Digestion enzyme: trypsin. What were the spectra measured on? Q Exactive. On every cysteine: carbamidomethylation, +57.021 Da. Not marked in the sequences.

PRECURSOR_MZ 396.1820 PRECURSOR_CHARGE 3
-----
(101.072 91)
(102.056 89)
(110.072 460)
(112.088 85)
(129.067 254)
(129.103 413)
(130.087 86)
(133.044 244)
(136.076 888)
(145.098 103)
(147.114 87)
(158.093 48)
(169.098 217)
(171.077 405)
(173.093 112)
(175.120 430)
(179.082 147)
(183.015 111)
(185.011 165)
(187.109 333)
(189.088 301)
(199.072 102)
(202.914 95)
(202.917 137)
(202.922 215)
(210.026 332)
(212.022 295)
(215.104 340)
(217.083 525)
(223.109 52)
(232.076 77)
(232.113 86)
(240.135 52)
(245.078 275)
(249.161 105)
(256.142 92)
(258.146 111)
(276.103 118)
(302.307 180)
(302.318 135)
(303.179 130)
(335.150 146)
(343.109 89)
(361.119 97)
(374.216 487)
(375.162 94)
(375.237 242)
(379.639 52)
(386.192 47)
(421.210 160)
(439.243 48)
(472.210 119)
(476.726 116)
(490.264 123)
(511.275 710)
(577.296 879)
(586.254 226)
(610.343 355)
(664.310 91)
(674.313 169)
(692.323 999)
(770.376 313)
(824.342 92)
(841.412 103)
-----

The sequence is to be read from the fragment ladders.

Converting the precursor at m/z 396.1820 (3+) to neutral mass gives 1185.524 Da.

y ions: C-terminus first, starting mass water plus a proton (19.018):
y1 175.120: +156.102 = R
y2 303.179: +128.059 = Q
y3 374.216: +71.037 = A
y4 511.275: +137.059 = H
y5 610.343: +99.068 = V
y6 770.376: +160.033 = C(+57.02)
y7 841.412: +71.036 = A
Step from the last y ion to MH+: 345.12 = a gap, left open

Reading, N- to C-terminus: {345.12}ACVHAQR (unresolved stretches are given as masses).

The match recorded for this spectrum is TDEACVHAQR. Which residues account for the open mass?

345.12: TDE, 345.117 by calculation
The peptide's calculated mass is 1185.520 Da.

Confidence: confident, 99%
Fragment matches:
Q immonium: 101.072
E immonium: 102.056
H immonium: 110.072
R-NH3 immonium: 112.088
C(cam) immonium: 133.044
y1-NH3: 158.093
y1: 175.120
a2: 189.088
b2-H2O: 199.072
b2: 217.083
y4 2+: 256.142
y2: 303.179
int. EAC-H2O: 343.109
int. EAC: 361.119
y3: 374.216
y7 2+: 421.210
y8-H2O 2+: 476.726
y4: 511.275
y5: 610.343
y6: 770.376
y7: 841.412